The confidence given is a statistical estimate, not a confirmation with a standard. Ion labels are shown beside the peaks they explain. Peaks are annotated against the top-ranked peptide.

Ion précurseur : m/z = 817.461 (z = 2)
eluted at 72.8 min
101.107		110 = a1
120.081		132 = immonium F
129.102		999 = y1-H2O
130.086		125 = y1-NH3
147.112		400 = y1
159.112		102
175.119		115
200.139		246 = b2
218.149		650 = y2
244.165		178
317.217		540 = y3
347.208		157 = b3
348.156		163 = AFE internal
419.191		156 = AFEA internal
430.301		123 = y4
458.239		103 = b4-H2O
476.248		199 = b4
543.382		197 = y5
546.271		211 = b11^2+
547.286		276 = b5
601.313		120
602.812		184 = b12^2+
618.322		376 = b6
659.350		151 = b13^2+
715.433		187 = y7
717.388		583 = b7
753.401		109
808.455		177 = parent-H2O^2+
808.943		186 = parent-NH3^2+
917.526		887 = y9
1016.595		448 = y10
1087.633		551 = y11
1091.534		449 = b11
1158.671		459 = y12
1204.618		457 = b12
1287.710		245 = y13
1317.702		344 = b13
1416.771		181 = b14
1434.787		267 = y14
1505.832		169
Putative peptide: KAFEAAVTTGDLIVAK
Certainty: 99%
Elemental formula: C74H124N18O23
Theoretical neutral mass: 1632.9087 Da
Share of listed intensity explained: 93%
Bonds covered: 12 of 15
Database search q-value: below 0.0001
Neutral mass: 1632.907 Da
Order taken from the database: K1-A2, G10-D11

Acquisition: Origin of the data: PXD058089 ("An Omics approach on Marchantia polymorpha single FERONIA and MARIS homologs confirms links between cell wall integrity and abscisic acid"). The sample was prepared from Marchantia polymorpha. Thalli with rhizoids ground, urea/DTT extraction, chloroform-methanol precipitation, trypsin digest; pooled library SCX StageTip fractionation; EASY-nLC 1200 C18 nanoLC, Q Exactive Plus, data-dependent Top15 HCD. The sample: run type: fraction series; material: thallus with rhizoids; pooled conditions: Tak-1, Tak-2, Mpfer-1, Mpmri-1; extract: strong cation exchange fractionation; fraction: SCX fraction 8. Proteolytic enzyme: trypsin. Which instrument and fragmentation? Q Exactive Plus and HCD.